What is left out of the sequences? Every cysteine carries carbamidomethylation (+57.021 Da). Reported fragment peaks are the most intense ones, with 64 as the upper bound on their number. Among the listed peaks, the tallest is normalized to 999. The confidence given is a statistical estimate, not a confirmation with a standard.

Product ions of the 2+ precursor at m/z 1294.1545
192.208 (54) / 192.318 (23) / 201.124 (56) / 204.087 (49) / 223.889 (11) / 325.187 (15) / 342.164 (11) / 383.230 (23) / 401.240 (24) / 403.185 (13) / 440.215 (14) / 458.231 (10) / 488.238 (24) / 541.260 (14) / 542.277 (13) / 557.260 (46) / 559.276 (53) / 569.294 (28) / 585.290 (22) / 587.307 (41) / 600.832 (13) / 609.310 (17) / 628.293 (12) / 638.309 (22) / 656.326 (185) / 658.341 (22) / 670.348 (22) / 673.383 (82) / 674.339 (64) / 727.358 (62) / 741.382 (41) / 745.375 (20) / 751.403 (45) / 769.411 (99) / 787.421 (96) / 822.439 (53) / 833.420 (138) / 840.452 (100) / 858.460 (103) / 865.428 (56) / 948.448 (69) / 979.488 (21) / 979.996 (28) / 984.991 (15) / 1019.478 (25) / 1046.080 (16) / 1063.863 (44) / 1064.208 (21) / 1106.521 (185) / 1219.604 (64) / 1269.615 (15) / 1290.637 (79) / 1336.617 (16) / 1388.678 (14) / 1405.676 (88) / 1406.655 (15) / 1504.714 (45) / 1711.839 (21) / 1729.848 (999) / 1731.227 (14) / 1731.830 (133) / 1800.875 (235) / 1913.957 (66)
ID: SIVTSDALAPQVDAISADCPSLQTK (prob. 0.99)
PTMs: only the fixed ones
Molecular formula: C109H183N29O41S
Marked peaks: 673.38 = y6; 833.42 = y7; 948.45 = y8; 1019.48 = y9; 1106.52 = y10; 1219.60 = y11; 1290.64 = y12; 1405.68 = y13; 1504.71 = y14; 1729.85 = y16; 865.43 = y16++; 1800.88 = y17; 1913.96 = y18; 201.12 = b2; 401.24 = b4; 674.34 = b7; 787.42 = b8; 858.46 = b9; 1711.84 = y16-H2O; 383.23 = b4-H2O; 585.29 = b6-H2O; 656.33 = b7-H2O; 769.41 = b8-H2O; 840.45 = b9-H2O; 325.19 = internal PQV; 403.19 = internal VTSD; 440.22 = internal PQVD

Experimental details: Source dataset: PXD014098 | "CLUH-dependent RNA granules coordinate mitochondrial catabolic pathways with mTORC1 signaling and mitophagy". The sample was sourced from Mus musculus. Proteins were cut into peptides with trypsin. The fragmentation method was HCD, and the measurements were made on Q Exactive.